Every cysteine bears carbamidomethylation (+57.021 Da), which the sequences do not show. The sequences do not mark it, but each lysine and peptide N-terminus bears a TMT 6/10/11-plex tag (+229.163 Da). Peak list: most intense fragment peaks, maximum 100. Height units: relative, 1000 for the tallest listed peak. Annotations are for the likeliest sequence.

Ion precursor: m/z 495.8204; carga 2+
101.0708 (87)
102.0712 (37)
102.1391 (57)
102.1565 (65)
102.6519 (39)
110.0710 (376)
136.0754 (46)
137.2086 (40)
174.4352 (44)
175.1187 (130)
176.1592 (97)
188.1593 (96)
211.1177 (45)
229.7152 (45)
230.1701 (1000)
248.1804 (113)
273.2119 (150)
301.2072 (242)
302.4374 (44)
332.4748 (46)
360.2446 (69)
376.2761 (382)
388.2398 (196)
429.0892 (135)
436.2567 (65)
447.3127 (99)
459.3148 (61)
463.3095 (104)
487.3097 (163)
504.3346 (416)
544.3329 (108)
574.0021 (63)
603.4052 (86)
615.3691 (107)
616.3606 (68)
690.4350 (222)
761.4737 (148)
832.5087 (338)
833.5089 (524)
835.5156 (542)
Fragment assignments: {"230.1701": "cleaved tag", "301.2072": "b(1)", "690.4350": "y(6)", "487.3097": "parent-NH3++", "273.2119": "a(1)", "175.1187": "y(1)"}
First choice: ALVFGVR - 90%
PTMs: only the fixed ones; Chemical formula: C44[13C]4H80N11[15N]O10; Error: +3.8 ppm; Intensity explained: 28%; Cleavages seen: 2 of 6; Organism: Rattus norvegicus

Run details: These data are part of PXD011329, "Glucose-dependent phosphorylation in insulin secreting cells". Source species: Rattus norvegicus. The sample: strain: INS-1E; material: cell lysate; medium: Krebs-Ringer bicarbonate HEPES buffer; extract: TiO2 phosphopeptide-enriched; multiplexed conditions: high glucose 16.7 mM and low glucose 2.5 mM at 5, 30 and 60 min. Peptides were generated by digestion with trypsin. Instrument: LTQ Orbitrap Elite.